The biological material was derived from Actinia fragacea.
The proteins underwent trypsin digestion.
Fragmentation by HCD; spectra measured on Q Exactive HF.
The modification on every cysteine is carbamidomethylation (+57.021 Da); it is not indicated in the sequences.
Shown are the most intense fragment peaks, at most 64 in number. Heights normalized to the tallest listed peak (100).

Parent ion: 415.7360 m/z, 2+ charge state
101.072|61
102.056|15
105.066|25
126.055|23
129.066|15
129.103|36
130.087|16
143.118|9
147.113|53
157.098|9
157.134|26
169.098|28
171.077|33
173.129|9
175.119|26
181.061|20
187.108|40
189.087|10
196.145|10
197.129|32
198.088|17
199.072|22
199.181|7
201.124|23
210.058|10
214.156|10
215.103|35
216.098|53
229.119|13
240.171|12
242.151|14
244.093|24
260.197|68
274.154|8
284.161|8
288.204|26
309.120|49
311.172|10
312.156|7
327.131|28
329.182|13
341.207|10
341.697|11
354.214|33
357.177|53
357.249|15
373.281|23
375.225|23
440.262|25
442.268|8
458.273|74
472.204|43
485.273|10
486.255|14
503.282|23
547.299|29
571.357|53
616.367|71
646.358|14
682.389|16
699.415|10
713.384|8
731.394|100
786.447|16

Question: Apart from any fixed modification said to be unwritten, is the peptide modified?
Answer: No, nothing to report.

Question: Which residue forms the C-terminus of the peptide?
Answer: K (lysine).

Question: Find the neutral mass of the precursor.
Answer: It is 829.457 Da, since (m/z − 1.00728) × 2 gives that value.

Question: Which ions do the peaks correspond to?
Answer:
147.113  y1+
260.197  y2+
375.225  y3+
503.282  y4+
616.367  y5+
731.394  y6+
215.103  b2+
129.103  y1-H2O+
130.087  y1-NH3+
485.273  y4-H2O+
486.255  y4-NH3+
713.384  y6-H2O+
187.108  a2+
357.177  internal-DLQ
472.204  internal-DLQD
101.072  imm(Q)

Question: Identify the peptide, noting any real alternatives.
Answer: VDLQDIK
Conf.: 99%

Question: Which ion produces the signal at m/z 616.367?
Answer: That's y5+ at m/z 616.367, in other words the last 5 residues (LQDIK), charge 1+.

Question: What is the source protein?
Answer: Ryncolin-1-like (LOC116301095, A0A6P8IGV4, Actinia tenebrosa), residues 167 to 173 (other genes whose proteins hold it: 2).

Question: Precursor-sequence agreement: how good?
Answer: The m/z should be 415.7345 in theory, so the error is +3.5 ppm.